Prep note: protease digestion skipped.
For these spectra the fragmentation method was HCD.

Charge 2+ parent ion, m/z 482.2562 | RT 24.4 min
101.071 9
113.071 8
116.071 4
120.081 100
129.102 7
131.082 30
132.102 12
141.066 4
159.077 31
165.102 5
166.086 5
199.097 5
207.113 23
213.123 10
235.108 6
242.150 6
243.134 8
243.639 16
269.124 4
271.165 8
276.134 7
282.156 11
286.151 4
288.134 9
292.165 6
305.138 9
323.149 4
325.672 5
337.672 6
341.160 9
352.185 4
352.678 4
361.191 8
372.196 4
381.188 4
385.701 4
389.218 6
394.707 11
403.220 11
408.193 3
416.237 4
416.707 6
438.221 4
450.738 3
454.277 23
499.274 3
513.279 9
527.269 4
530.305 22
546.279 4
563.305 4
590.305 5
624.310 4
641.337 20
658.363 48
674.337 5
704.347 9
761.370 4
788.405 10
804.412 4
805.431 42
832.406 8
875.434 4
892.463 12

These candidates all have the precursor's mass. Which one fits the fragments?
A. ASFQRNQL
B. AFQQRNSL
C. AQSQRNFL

Answer: A (ASFQRNQL). Matching the b and y ions to the spectrum gives 12 for A, 4 for B and 5 for C.

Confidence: firm, 99%
Fragment annotation: [(132.102, "y_1 +L"), (530.305, "y_4 +RNQ"), (658.363, "y_5 +Q"), (805.431, "y_6 +F"), (403.220, "y_6++"), (892.463, "y_7 +S"), (159.077, "b_2 +AS"), (590.305, "b_5 +FQR"), (704.347, "b_6 +N"), (352.678, "b_6++"), (832.406, "b_7 +Q"), (416.707, "b_7++"), (242.150, "y_2-H2O"), (243.134, "y_2-NH3"), (513.279, "y_4-NH3"), (641.337, "y_5-NH3"), (788.405, "y_6-NH3"), (394.707, "y_6-NH3++"), (875.434, "y_7-NH3"), (438.221, "y_7-NH3++"), (141.066, "b_2-H2O"), (288.134, "b_3-H2O"), (408.193, "b_7-NH3++"), (131.082, "a_2"), (804.412, "a_7"), (207.113, "internal SF-CO"), (235.108, "internal SF"), (276.134, "internal FQ"), (527.269, "internal QRNQ"), (546.279, "internal FQRN"), (101.071, "imm Q"), (120.081, "imm F")]